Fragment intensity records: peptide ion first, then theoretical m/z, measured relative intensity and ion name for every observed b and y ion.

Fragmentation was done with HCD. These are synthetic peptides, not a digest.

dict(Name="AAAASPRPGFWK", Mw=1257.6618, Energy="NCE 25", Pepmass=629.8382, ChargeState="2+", peak_list={558.801: (10000, "y10(2+)"), 887.489: (10000, "y7"), 974.521: (6001, "y8"), 143.081: (3999, "b2"), 147.113: (3999, "y1"), 214.119: (3999, "b3"), 523.283: (3999, "y9(2+)"), 594.320: (3999, "y11(2+)"), 926.484: (3999, "b10"), 1045.558: (3999, "y9"), 1112.564: (3999, "b11"), 285.156: (2000, "b4"), 333.192: (2000, "y2"), 634.335: (2000, "y5"), 1116.595: (2000, "y10")})

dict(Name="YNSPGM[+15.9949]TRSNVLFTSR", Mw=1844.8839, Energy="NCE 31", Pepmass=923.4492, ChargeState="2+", peak_list={175.119: (10000, "y1"), 278.114: (6699, "b2"), 741.380: (6602, "y13(2+)"), 540.301: (4900, "y9(2+)"), 590.825: (4299, "y10(2+)"), 363.199: (4099, "y3"), 365.146: (4099, "b3"), 510.267: (3999, "y4"), 623.351: (2100, "y5"), 262.151: (1801, "y2"), 836.462: (1300, "y7"), 784.896: (1200, "y14(2+)")})

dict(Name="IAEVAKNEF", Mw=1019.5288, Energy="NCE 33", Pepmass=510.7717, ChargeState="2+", peak_list={185.128: (10000, "b2"), 608.304: (5898, "y5"), 537.267: (4500, "y4"), 314.171: (3799, "b3"), 166.086: (3401, "y1"), 707.372: (3101, "y6"), 836.415: (3101, "y7"), 907.452: (3101, "y8"), 409.172: (1100, "y3"), 855.457: (600, "b8"), 726.414: (300, "b7"), 295.129: (100, "y2")})

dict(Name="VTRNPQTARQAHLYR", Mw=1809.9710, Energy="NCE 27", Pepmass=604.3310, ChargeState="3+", peak_list={818.937: (10000, "b14(2+)"), 175.119: (6499, "y1"), 670.863: (5298, "y11(2+)"), 727.884: (4800, "y12(2+)"), 797.426: (3301, "b7"), 737.405: (2300, "b13(2+)"), 512.786: (2200, "b9(2+)"), 680.863: (2100, "b12(2+)"), 787.421: (1700, "y6"), 357.224: (1200, "b3"), 471.267: (1200, "b4"), 612.334: (1000, "b11(2+)"), 659.362: (1000, "y5"), 201.123: (800, "b2"), 588.325: (800, "y4"), 451.266: (700, "y3"), 507.783: (600, "y8(2+)"), 576.815: (600, "b10(2+)")})

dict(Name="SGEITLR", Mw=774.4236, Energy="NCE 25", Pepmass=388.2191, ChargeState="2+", peak_list={502.335: (10000, "y4"), 389.251: (9399, "y3"), 145.061: (5000, "b2"), 274.103: (4900, "b3"), 631.377: (4900, "y5"), 688.399: (3501, "y6"), 175.119: (2100, "y1"), 288.203: (1700, "y2"), 251.671: (300, "y4(2+)"), 387.187: (300, "b4")})

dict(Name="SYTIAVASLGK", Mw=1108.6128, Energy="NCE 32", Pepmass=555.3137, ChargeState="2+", peak_list={645.393: (10000, "y7"), 251.103: (5171, "b2"), 859.525: (5000, "y9"), 574.356: (3621, "y6"), 475.287: (3276, "y5"), 758.477: (3276, "y8"), 352.150: (3103, "b3"), 404.250: (2759, "y4"), 204.134: (1897, "y2"), 317.218: (1379, "y3"), 147.113: (517, "y1")})

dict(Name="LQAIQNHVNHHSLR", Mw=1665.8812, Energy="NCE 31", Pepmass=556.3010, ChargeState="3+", peak_list={713.377: (10000, "y12(2+)"), 677.858: (2100, "y11(2+)"), 242.150: (2000, "b2"), 621.316: (1100, "y10(2+)"), 777.406: (1100, "y13(2+)"), 763.396: (1000, "y6"), 313.187: (900, "b3"), 557.287: (800, "y9(2+)"), 512.294: (700, "y4"), 862.464: (700, "y7"), 500.265: (600, "y8(2+)"), 375.235: (500, "y3"), 649.353: (500, "y5"), 175.119: (400, "y1"), 999.523: (400, "y8"), 1113.566: (300, "y9"), 256.651: (200, "y4(2+)"), 325.180: (200, "y5(2+)")})

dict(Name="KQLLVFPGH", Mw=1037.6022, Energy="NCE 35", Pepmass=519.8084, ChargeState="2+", peak_list={310.151: (10000, "y3"), 156.077: (5298, "y1"), 457.219: (3101, "y4"), 213.098: (1500, "y2"), 782.456: (800, "y7"), 257.161: (700, "b2"), 370.245: (700, "b3"), 556.288: (600, "y5"), 582.397: (600, "b5"), 669.372: (600, "y6"), 729.466: (500, "b6"), 483.329: (400, "b4"), 883.540: (400, "b8"), 910.515: (200, "y8")})

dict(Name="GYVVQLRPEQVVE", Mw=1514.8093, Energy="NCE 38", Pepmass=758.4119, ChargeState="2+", peak_list={221.092: (10000, "b2"), 320.160: (7676, "b3"), 1097.595: (4187, "y9"), 1170.627: (3953, "b10"), 816.473: (3721, "b7"), 148.060: (3489, "y1"), 247.129: (3257, "y2"), 969.536: (3257, "y8"), 1042.568: (3022, "b9"), 1196.663: (3022, "y10"), 856.452: (2559, "y7"), 1269.695: (1860, "b11"), 1295.732: (930, "y11"), 419.229: (698, "b4"), 648.370: (698, "y11(2+)"), 660.372: (698, "b6")})

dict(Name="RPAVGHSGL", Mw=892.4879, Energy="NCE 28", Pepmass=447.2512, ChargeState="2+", peak_list={309.677: (10000, "b6(2+)"), 353.193: (9399, "b7(2+)"), 618.347: (7598, "b6"), 381.704: (6802, "b8(2+)"), 481.288: (4399, "b5"), 276.155: (2500, "y3"), 132.102: (1500, "y1"), 189.123: (1300, "y2"), 737.394: (1000, "y8"), 470.236: (800, "y5"), 413.214: (700, "y4"), 325.198: (400, "b3"), 705.379: (400, "b7"), 762.401: (400, "b8"), 254.161: (300, "b2"), 369.201: (300, "y8(2+)"), 640.341: (300, "y7"), 569.304: (200, "y6")})

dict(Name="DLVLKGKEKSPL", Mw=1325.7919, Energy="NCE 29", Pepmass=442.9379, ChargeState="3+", peak_list={549.848: (10000, "y10(2+)"), 500.314: (4600, "y9(2+)"), 443.771: (2200, "y8(2+)"), 229.155: (2100, "y2"), 229.118: (2000, "b2"), 444.282: (1000, "y4"), 758.441: (1000, "y7"), 886.536: (600, "y8"), 316.187: (500, "y3"), 328.187: (300, "b3"), 573.324: (300, "y5"), 606.390: (300, "y11(2+)"), 132.102: (100, "y1"), 379.724: (100, "y7(2+)")})

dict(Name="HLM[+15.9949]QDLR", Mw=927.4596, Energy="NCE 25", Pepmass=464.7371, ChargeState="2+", peak_list={288.203: (10000, "y2"), 641.271: (5400, "b5"), 251.150: (3101, "b2"), 678.324: (2300, "y5"), 791.408: (1300, "y6"), 175.119: (500, "y1"), 531.289: (400, "y4"), 396.208: (200, "y6(2+)"), 398.186: (200, "b3"), 754.355: (200, "b6")})

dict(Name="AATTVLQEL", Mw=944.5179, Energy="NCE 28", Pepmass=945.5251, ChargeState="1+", peak_list={444.245: (10000, "b5"), 557.329: (5166, "b6"), 814.430: (4666, "b8"), 502.287: (4333, "y4"), 685.388: (3999, "b7"), 389.203: (3501, "y3"), 345.177: (2167, "b4"), 261.145: (1166, "y2"), 132.102: (1000, "y1"), 601.356: (1000, "y5"), 244.129: (667, "b3"), 702.403: (667, "y6")})